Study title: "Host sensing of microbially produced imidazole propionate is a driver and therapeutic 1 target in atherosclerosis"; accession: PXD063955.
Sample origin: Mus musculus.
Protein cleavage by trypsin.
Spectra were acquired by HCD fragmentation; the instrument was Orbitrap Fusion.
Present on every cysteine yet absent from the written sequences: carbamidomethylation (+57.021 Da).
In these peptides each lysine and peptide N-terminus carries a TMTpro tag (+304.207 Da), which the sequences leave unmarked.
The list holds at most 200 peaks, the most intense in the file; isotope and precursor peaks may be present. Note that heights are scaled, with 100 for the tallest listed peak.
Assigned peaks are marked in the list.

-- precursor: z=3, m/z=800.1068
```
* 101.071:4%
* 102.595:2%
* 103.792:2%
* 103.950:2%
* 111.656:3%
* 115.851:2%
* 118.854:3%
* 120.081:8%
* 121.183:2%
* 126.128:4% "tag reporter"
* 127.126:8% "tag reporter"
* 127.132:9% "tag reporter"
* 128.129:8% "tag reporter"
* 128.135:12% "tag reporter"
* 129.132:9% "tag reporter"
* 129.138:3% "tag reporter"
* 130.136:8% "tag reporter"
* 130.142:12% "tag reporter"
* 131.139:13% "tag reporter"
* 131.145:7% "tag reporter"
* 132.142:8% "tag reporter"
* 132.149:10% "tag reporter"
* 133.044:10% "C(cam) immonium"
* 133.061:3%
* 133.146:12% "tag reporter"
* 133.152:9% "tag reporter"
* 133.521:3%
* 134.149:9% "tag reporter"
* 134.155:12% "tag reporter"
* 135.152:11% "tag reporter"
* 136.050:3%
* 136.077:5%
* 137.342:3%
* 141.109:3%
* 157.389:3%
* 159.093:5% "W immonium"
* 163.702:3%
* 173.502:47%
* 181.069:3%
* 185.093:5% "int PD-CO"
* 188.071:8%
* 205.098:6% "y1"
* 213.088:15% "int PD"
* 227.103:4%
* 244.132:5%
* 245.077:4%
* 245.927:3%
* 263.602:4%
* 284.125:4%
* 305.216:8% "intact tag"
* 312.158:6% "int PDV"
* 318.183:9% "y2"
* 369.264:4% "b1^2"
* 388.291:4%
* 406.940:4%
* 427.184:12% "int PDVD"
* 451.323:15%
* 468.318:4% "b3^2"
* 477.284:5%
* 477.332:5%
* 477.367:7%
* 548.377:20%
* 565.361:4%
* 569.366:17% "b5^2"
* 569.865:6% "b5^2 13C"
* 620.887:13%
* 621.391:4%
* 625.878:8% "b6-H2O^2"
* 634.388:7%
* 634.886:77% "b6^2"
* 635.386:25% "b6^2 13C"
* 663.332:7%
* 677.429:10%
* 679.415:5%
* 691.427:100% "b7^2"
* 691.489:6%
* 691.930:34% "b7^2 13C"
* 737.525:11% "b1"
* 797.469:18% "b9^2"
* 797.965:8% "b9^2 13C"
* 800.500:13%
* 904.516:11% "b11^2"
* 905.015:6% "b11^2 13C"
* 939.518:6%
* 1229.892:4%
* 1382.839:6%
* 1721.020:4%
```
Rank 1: KPTTTMIPDVDCLLW, probability 99%
Mass error: +2.2 ppm; Explained intensity: 67%; Bond coverage: 9 of 14; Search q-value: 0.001; Source protein: Glutathione reductase, mitochondrial (Gsr, P47791); Position in protein: 295-309; Taxon: Mus musculus; Order not shown by the fragments: P2-T3, P8-D9, V10-D11, C12-L13